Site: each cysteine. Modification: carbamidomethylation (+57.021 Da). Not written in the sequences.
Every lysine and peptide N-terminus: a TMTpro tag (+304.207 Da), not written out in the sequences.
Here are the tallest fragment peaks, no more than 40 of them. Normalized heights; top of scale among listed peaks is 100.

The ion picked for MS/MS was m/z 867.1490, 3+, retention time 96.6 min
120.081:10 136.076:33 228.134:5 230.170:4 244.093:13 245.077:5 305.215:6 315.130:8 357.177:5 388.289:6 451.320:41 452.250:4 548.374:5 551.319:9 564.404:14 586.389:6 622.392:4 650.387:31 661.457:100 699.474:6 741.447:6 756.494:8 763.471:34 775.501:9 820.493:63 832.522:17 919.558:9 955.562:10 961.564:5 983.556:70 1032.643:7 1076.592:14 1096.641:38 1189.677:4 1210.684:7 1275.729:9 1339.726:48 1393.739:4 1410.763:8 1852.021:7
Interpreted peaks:
661.457  y3
983.556  b6
820.493  b5
1339.726  b9
451.320  y1
1096.641  b7
763.471  b4
136.076  Imm-Y
650.387  b3
832.522  y5
1076.592  y7
564.404  y2
244.093  int(NE)
955.562  a6
775.501  y4
919.558  b6-CH4SO
551.319  b2
1275.729  b9-CH4SO
1410.763  b10
315.130  int(NEA)
756.494  b5-CH4SO
1032.643  b7-CH4SO
1210.684  b8
305.215  whole tag
699.474  b4-CH4SO
586.389  b3-CH4SO
961.564  y6
357.177  int(INE)
245.077  int(DE)
228.134  int(IN)
622.392  a3
1189.677  y8
452.250  b1
1393.739  b10-NH3
Plausible peptides:
  M(ox)VVLGYINEAIDEGNPLK	0.99
PTMs: oxidation on M1
Intensity explained: 95%
Cleavages seen: 17 of 17
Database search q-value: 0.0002

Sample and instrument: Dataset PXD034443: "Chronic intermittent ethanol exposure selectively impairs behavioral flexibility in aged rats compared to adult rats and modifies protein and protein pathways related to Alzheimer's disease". The sample analysed here came from Rattus norvegicus. Recorded for this sample: material: hippocampus; time: aged (70 weeks old at start); tmt mix: ethanol gavage and water gavage rats; fraction: 4. Proteins were digested with trypsin. For these measurements the instrument was Q Exactive HF.